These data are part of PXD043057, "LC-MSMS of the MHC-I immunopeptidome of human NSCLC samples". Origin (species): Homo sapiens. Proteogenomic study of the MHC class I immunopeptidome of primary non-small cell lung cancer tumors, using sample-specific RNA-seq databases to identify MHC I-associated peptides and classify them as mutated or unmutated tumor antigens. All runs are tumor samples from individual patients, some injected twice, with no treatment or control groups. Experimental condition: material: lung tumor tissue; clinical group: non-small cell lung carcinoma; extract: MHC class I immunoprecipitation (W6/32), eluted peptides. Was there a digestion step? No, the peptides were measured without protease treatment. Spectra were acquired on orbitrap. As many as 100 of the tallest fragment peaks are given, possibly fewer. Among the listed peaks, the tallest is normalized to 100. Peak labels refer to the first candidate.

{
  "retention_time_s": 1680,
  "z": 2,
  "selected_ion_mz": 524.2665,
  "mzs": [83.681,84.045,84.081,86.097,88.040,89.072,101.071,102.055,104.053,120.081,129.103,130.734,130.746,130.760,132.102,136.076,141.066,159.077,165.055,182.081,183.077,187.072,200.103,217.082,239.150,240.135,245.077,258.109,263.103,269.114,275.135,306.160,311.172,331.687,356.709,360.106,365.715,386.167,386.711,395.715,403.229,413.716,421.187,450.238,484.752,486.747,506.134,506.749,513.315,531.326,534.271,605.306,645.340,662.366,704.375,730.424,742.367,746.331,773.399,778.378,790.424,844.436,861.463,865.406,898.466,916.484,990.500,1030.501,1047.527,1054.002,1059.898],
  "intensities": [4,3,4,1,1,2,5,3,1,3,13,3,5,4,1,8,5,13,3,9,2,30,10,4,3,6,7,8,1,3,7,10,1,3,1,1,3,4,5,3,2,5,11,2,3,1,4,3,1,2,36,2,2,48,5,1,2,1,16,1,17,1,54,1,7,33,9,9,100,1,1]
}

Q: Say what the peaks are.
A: 84.05 -> E-H2O immonium, 84.08 -> K-NH3 immonium, 86.10 -> L/I immonium, 88.04 -> D immonium, 101.07 -> Q immonium, 102.06 -> E immonium, 104.05 -> M immonium, 159.08 -> a2, 187.07 -> b2, 200.10 -> internal AQ, 258.11 -> b3, 306.16 -> y2, 331.69 -> y5++, 386.17 -> b4, 386.71 -> y6-H2O++, 395.72 -> y6++, 421.19 -> y3, 486.75 -> y8-H2O++, 513.32 -> internal KIDR, 534.27 -> y4, 645.34 -> y5-NH3, 662.37 -> y5, 742.37 -> b7, 773.40 -> y6-NH3, 790.42 -> y6, 844.44 -> y7-NH3, 861.46 -> y7, 990.50 -> y8, 1047.53 -> parent

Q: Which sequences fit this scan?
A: GEAQKIDRM
Conf.: confident